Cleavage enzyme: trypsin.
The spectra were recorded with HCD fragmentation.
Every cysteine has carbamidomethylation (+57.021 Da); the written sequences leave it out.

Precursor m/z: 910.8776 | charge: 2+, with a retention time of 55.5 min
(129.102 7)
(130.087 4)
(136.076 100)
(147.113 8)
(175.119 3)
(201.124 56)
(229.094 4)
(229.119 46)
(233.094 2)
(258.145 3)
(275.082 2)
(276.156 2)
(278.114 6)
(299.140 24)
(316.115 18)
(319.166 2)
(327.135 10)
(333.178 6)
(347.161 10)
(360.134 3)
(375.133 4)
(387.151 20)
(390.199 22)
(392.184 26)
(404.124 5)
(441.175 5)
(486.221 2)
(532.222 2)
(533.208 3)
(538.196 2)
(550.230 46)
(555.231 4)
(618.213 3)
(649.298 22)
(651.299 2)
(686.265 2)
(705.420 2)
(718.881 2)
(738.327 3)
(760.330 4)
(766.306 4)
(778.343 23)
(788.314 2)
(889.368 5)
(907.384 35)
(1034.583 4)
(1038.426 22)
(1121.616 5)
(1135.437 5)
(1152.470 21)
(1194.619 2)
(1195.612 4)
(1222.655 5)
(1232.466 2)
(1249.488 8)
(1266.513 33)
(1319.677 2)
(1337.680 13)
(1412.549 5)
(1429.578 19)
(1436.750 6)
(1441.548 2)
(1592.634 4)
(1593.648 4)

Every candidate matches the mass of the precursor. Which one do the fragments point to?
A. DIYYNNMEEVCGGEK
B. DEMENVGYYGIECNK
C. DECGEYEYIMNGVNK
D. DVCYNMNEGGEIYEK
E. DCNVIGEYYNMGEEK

(A)
Compare the matched b and y ions: 15 for A, 2 for B, 1 for C, 4 for D and 3 for E.

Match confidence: 0.99
Ion assignments: 129.102 -> y1-H2O; 130.087 -> y1-NH3; 136.076 -> imm Y; 147.113 -> y1; 201.124 -> a2; 229.094 -> internal NN; 229.119 -> b2; 258.145 -> y2-H2O; 275.082 -> internal CGG; 276.156 -> y2; 278.114 -> internal YN; 299.140 -> internal YY-CO; 327.135 -> internal YY; 333.178 -> y3; 360.134 -> internal NNM; 375.133 -> internal NME; 390.199 -> y4; 392.184 -> b3; 404.124 -> internal CGGE; 441.175 -> internal YYN; 532.222 -> y5-H2O; 533.208 -> y5-NH3; 550.230 -> y5; 649.298 -> y6; 760.330 -> y7-H2O; 766.306 -> b6-NH3; 778.343 -> y7; 788.314 -> y13-NH3^2; 889.368 -> y8-H2O; 907.384 -> y8; 1038.426 -> y9; 1135.437 -> y10-NH3; 1152.470 -> y10; 1249.488 -> y11-NH3; 1266.513 -> y11; 1412.549 -> y12-NH3; 1429.578 -> y12; 1592.634 -> y13; 1593.648 -> y13 isotope